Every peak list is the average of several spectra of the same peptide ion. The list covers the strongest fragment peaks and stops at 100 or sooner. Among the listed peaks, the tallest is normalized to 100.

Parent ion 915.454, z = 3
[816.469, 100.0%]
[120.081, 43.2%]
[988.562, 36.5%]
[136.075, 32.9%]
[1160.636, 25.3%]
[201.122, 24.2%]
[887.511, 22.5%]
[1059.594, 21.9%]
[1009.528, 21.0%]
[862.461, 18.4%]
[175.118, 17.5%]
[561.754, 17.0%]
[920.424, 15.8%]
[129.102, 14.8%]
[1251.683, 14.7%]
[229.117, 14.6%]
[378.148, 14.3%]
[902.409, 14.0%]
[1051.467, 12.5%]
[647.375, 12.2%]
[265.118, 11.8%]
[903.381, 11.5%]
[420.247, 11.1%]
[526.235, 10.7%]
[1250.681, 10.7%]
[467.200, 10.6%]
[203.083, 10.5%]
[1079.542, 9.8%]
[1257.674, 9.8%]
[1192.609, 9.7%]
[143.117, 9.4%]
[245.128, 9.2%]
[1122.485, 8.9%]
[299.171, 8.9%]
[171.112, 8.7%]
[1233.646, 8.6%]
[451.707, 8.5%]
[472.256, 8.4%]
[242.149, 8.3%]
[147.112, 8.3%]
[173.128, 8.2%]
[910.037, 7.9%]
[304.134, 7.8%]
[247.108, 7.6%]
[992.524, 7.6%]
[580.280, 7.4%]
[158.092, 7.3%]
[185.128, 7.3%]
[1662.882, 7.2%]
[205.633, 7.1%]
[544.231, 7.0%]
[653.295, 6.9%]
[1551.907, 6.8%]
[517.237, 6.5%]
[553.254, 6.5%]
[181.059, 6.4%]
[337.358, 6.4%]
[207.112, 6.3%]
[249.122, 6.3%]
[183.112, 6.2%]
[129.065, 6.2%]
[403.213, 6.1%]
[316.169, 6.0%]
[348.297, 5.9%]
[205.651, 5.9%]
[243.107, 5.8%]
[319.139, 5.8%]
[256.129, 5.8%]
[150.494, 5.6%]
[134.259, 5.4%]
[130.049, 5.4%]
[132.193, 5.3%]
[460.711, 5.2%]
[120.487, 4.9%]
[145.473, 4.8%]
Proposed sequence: EIGHNNPSAMAVESFTATAPFVQIGR
Est. probability: 90%
Elemental formula: C120H186N34O38S | Order taken from the database: E1-A9, V12-F15, P20-G25
Marked peaks: 175.118 (y1) | 816.469 (y7) | 887.511 (y8) | 988.562 (y9) | 1059.594 (y10) | 1160.636 (y11) | 920.424 (b9) | 460.711 (b9^2) | 1051.467 (b10) | 526.235 (b10^2) | 1122.485 (b11) | 561.754 (b11^2) | 158.092 (y1-17) | 902.409 (b9-18) | 903.381 (b9-17) | 451.707 (b9-18^2) | 517.237 (b10-18^2) | 553.254 (b11-17^2) | 143.117 (int(IG-28)) | 171.112 (int(IG)) | 201.122 (int(VE-28)) | 203.083 (int(AM)) | 229.117 (int(VE)) | 242.149 (int(QI)) | 245.128 (int(PF)) | 249.122 (int(FT)) | 256.129 (int(PSA)) | 299.171 (int(QIG)) | 316.169 (int(APF)) | 472.256 (int(PFVQ)) | 120.081 (Imm-F)

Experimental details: Organism(s): Homo sapiens. Fragmentation was done with HCD.